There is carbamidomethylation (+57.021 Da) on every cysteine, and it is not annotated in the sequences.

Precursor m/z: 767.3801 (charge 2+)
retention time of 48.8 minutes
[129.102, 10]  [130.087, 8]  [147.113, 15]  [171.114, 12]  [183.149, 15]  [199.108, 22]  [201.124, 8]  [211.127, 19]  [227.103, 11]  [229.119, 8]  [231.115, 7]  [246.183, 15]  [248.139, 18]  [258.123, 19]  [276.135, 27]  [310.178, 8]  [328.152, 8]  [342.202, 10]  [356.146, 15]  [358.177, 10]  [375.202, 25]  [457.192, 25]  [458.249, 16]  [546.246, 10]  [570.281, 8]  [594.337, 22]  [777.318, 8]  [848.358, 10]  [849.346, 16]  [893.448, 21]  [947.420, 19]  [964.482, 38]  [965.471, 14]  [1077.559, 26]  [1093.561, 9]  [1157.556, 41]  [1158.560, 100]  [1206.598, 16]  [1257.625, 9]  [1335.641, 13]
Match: TPEEIANDTTAMIK [0.90]
Precursor mass error: +4.2 ppm | Share of listed intensity explained: 33% | Cleavages seen: 6 of 13 | Source protein: Conserved domain protein (BruAb2_0638, Q577Y5) | Residues: 319-332 | Taxon: Brucella abortus | Measured neutral mass: 1532.746 Da | Residues whose order the peaks leave open: T1-P2, N7-I13
Assigned peaks:
| m/z | ion |
|---|---|
| 129.102 | y1-H2O |
| 130.087 | y1-NH3 |
| 147.113 | y1 |
| 171.114 | a2 |
| 199.108 | b2 |
| 328.152 | b3 |
| 356.146 | internal-PEE |
| 457.192 | b4 |
| 570.281 | b5 |
| 893.448 | y8 |
| 964.482 | y9 |
| 1077.559 | y10 |
| 1206.598 | y11 |
| 1335.641 | y12 |
Likely co-fragmented peptide: QFVPIVAACPGCGR (2+, m/z 766.38): b2 276.135, b3 375.202, y5 546.246, y7 777.318, y8 848.358, y9 947.420, y11 1157.556

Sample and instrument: Derived from Brucella abortus. Sample conditions: strain: 104-M; material: cells. Proteolysis was carried out with trypsin. The mass spectrometer used for acquisition was Q Exactive.